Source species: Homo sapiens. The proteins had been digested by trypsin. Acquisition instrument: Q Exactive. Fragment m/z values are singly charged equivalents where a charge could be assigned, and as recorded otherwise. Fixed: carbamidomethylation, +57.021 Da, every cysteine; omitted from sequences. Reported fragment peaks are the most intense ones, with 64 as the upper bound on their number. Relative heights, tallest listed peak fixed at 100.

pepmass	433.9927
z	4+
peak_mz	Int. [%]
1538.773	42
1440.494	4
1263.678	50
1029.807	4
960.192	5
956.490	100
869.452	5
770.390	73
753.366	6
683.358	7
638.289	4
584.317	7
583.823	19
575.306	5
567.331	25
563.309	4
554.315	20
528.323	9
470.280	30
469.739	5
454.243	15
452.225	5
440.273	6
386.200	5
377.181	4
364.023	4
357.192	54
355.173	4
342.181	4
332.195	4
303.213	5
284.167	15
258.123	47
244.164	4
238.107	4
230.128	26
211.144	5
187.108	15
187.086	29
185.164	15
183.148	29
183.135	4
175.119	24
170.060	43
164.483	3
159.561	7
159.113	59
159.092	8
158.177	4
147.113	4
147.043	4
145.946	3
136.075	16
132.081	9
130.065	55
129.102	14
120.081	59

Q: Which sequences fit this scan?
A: AWVIPPISVSENHKR, 99%

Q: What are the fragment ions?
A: y1 (175.119); y2 (303.213); y3 (440.273); y4 (554.315); y5 (683.358); y5^2 (342.181); y6 (770.390); y7 (869.452); y8 (956.490); y10^2 (583.823); y11 (1263.678); b2 (258.123); b3 (357.192); b4 (470.280); b5 (567.331); y6-NH3 (753.366); y6-NH3^2 (377.181); y8-H2O^2 (469.739); y10-NH3^2 (575.306); a2 (230.128); int(SV-CO) (159.113); int(IP-CO) (183.148); int(SV) (187.108); int(IP) (211.144); imm W (159.092)

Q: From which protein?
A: Cadherin-15 (CDH15, P55291), residues 46 to 60.

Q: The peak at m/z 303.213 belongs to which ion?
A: For m/z 303.213, the assignment is y2: the last 2 residues (KR), charge 1+.

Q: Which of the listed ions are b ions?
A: b2, b3, b4 and b5.

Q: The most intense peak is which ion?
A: That's y8 at m/z 956.490, in other words the last 8 residues (SVSENHKR), charge 1+.